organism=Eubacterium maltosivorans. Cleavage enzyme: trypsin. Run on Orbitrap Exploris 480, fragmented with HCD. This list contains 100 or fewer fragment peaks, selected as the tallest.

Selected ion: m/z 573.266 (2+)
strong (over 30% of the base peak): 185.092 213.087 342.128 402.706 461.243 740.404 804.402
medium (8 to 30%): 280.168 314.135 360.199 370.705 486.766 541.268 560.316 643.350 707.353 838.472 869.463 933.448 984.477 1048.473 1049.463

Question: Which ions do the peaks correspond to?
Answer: y3 (360.199), y4 (461.243), y5 (560.316), y6 (707.353), y7 (804.402), y7^2 (402.706), y8 (933.448), y9 (1048.473), b2 (213.087), b3 (342.128), y6-CH4SO (643.350), y7-CH4SO (740.404), y7-CH4SO^2 (370.705), y9-CH4SO (984.477), a2 (185.092), a3 (314.135), precursor-CH4SO^2 (541.268)

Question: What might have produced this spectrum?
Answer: PDEPM(ox)VTGQR - confident